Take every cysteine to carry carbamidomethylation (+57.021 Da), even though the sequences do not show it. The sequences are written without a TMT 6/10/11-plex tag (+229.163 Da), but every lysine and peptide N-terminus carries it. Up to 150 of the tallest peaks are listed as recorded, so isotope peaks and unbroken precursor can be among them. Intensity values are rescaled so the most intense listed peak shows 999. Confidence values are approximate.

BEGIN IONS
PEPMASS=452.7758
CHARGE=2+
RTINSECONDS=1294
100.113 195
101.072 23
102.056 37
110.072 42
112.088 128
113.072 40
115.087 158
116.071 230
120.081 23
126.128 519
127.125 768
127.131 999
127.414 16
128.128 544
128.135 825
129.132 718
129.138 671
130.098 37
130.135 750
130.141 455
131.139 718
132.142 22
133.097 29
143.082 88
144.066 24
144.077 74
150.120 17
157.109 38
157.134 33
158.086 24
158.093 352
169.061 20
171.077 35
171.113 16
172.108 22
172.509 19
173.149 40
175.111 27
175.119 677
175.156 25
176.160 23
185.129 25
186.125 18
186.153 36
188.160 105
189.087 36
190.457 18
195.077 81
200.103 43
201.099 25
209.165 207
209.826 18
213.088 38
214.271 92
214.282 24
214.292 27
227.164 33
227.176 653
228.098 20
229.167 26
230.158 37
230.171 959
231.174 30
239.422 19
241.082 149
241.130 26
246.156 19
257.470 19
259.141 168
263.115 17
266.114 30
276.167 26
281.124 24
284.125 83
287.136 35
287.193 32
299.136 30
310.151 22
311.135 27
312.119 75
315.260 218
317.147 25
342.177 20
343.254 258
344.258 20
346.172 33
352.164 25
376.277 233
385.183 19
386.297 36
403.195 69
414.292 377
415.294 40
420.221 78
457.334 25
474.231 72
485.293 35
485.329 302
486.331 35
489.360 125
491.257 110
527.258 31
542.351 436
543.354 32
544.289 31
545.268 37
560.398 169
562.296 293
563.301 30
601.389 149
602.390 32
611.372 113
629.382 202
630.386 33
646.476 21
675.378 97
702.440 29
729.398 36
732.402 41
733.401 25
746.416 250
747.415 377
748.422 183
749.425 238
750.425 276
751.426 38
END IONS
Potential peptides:
- LAAGSTR (99%)
Mods: only the fixed ones
Molecular formula: C35[13C]4H70N11[15N]O12
Mass error: +3.3 ppm
Intensity explained: 69%
Backbone bonds with an ion: 6 of 6
From protein: Pyruvate dehydrogenase phosphatase regulatory subunit, mitochondrial (Pdpr, Q7TSQ8)
Position in protein: 76-82
Measured neutral mass: 903.537 Da
Order not shown by the fragments: none
Peak annotations: imm. R-NH3 (112.088); tag reporter (126.128); tag reporter (127.125); tag reporter (127.131); tag reporter (128.128); tag reporter (128.135); tag reporter (129.132); tag reporter (129.138); tag reporter (130.135); tag reporter (130.141); tag reporter (131.139); tag reporter M+1 (132.142); y1-H2O (157.109); y1-NH3 (158.093); y1 (175.119); AAG internal (200.103); tag ion (230.171); tag ion M+1 (231.174); y2-NH3 (259.141); y2 (276.167); AAGS internal (287.136); a1 (315.260); AGST internal (317.147); b1 (343.254); b1 M+1 (344.258); y3-NH3 (346.172); a2 (386.297); y4-NH3 (403.195); b2 (414.292); b2 M+1 (415.294); y4 (420.221); a3 (457.334); y5-NH3 (474.231); b3 (485.329); b3 M+1 (486.331); y5 (491.257); b4 (542.351); b4 M+1 (543.354); y6-H2O (544.289); y6-NH3 (545.268); y6 (562.296); y6 M+1 (563.301); a5 (601.389); a5 M+1 (602.390); b5-H2O (611.372); b5 (629.382); b5 M+1 (630.386)

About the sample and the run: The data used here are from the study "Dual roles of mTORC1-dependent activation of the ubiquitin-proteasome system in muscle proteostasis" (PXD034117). Species sampled: Mus musculus. Sample details: material: skeletal muscle. For digestion, trypsin was used. Run on Q Exactive HF.